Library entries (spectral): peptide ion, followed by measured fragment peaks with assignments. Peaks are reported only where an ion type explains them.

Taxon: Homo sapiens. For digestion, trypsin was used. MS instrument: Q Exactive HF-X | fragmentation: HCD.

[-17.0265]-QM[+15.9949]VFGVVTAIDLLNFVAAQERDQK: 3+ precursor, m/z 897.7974
195.08|8 "b2-CH4SO"
201.12|5 "int. VT"
205.10|6 "int. FG"
219.15|9 "int. VF-CO"
247.14|4 "int. VF"
257.16|7 "y2-H2O"
258.14|11 "y2-NH3"
259.07|88 "b2"
275.17|20 "y2"
300.15|6 "int. AID"
304.17|19 "int. VFG"
330.15|43 "a3"
342.20|4 "int. IDL"
358.14|100 "b3"
401.20|9 "int. TAID"
403.23|5 "int. VFGV"
477.22|18 "a4"
498.23|5 "b5-CH4SO"
505.21|54 "b4"
534.24|6 "a5"
546.30|8 "y4"
562.23|86 "b5"
633.31|16 "a6"
661.30|19 "b6"
675.34|9 "y5"
766.41|9 "y13^2+"
803.40|14 "y6"
823.93|12 "y14^2+"
874.44|20 "y7"
880.47|17 "y15^2+"
915.99|21 "y16^2+"
945.48|37 "y8"
966.52|46 "y17^2+"
1016.05|65 "y18^2+"
1044.55|24 "y9"
1065.58|11 "y19^2+"
1094.09|35 "y20^2+"
1167.63|13 "y21^2+"
1191.61|17 "y10"
1288.62|6 "y11-NH3"
1305.65|36 "y11"
1418.74|19 "y12"
1531.82|9 "y13"
1646.85|15 "y14"
1759.95|4 "y15"
Certainty: secure

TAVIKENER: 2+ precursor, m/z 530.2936
74.06|12 "a1"
84.05|18 "imm. E-H2O"
84.08|78 "imm. K-NH3"
86.10|59 "imm. L/I"
101.11|8 "imm. K"
102.06|21 "imm. E"
112.09|10 "imm. R-NH3"
129.11|7 "imm. R"
145.10|34 "a2"
157.11|8 "y1-H2O"
173.09|94 "b2"
175.12|100 "y1"
240.13|9 "int. KE-H2O"
242.19|9 "int. IK"
244.17|8 "a3"
254.15|20 "b3-H2O"
258.14|10 "int. KE"
272.16|61 "b3"
286.15|27 "y2-H2O"
338.18|20 "y5^2+"
394.72|31 "y6^2+"
418.21|9 "y3"
444.25|32 "y7^2+"
479.77|14 "y8^2+"
547.25|32 "y4"
675.34|73 "y5"
788.42|67 "y6"
887.49|21 "y7"
Certainty: secure

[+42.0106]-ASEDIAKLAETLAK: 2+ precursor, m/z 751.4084
129.10|100 "y1-H2O"
130.09|32 "y1-NH3"
147.11|65 "y1"
200.14|23 "y2-H2O"
201.09|40 "b2"
201.12|18 "y2-NH3"
218.15|74 "y2"
330.13|17 "b3"
332.11|92 "int. SED"
432.28|22 "y4"
445.15|68 "b4"
558.24|43 "b5"
561.33|14 "y5"
586.85|15 "y11^2+"
629.28|17 "b6"
632.37|37 "y6"
651.37|14 "y12^2+"
694.89|29 "y13^2+"
727.43|19 "y7-H2O"
742.40|25 "precursor-H2O^2+"
745.45|54 "y7"
873.53|72 "y8"
944.58|66 "y9"
1057.66|15 "y10"
1172.68|27 "y11"
Certainty: secure